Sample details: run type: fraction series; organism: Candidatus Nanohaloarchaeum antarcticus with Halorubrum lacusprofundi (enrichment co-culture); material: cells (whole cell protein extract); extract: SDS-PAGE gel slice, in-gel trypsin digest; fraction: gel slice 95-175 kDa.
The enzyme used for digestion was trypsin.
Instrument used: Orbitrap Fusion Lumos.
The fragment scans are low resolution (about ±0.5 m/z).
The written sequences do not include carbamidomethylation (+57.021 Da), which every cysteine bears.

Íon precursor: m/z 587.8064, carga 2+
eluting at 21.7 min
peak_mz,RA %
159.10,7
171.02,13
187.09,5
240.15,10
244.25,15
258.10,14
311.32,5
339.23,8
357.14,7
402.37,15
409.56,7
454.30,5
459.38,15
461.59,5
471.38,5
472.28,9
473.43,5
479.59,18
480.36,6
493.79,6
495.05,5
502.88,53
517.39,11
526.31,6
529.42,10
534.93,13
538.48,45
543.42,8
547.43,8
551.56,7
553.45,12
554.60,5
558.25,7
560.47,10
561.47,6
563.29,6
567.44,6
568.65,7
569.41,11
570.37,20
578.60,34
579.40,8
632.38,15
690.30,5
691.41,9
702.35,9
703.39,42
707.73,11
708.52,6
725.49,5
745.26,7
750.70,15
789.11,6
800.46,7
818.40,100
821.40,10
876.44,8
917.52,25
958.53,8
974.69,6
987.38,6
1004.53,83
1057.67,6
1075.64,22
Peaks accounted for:
b2: 171.02
b3-H2O: 240.15
b3: 258.10
b4-H2O: 339.23
b4: 357.14
y3: 402.37
b5-H2O: 454.30
y8²⁺: 459.38
b5: 472.28
y9²⁺: 502.88
y4: 517.39
b6-NH3: 526.31
y10-H2O²⁺: 529.42
y10²⁺: 538.48
b6: 543.42
precursor-H2O²⁺: 578.60
y5: 632.38
y6: 703.39
y7-H2O: 800.46
y7: 818.40
y8: 917.52
y9: 1004.53
y10-H2O: 1057.67
y10: 1075.64
Ranked matches:
1. VASVDADDVRK 0.99
Modifications: none | Calculated monoisotopic mass: 1173.5990 Da | Error: -0.6 ppm | Intensity explained: 63% | Bonds covered: 8 of 10 | Precursor neutral mass: 1173.598 Da